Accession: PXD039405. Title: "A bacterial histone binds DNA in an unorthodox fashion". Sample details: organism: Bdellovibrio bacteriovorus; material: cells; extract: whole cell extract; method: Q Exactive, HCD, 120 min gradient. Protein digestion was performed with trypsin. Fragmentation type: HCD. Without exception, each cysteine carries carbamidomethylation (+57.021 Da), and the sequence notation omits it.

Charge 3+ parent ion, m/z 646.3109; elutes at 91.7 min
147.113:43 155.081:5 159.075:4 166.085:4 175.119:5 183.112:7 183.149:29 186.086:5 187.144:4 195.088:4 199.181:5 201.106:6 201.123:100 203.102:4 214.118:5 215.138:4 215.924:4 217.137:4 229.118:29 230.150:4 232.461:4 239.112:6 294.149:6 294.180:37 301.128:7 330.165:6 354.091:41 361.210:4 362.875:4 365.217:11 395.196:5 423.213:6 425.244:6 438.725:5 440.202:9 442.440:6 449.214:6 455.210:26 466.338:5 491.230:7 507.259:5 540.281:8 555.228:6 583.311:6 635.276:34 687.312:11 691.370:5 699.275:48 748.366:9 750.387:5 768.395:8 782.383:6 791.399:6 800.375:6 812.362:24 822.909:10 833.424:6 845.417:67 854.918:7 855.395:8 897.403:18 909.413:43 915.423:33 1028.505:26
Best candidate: DLTLTHSM(+15.99)IPLGSCTM(+15.99)K (prob. 50%) or DITLTHSM(+15.99)IPLGSCTM(+15.99)K (prob. 50%)
Fragment assignments, assuming the first: 201.12 [a2], 845.42 [y8-CH4SO], 699.28 [y6], 147.11 [y1], 909.41 [y8], 635.28 [y6-CH4SO], 915.42 [b8], 229.12 [b2], 455.21 [y8^2+], 1028.51 [b9], 812.36 [y7], 897.40 [b8-H2O], 822.91 [y15-CH4SO^2+], 748.37 [y7-CH4SO], 768.40 [b7], 854.92 [y15^2+], 491.23 [y4-CH4SO], 239.11 [internal TH], 330.17 [b3], 449.21 [b8-H2O^2+], 294.15 [y2], 425.24 [b4-H2O], 423.21 [y8-CH4SO^2+], 555.23 [y4], 750.39 [b7-H2O], 395.20 [y3], 187.14 [internal LT-CO], 215.14 [internal LT], 230.15 [y2-CH4SO]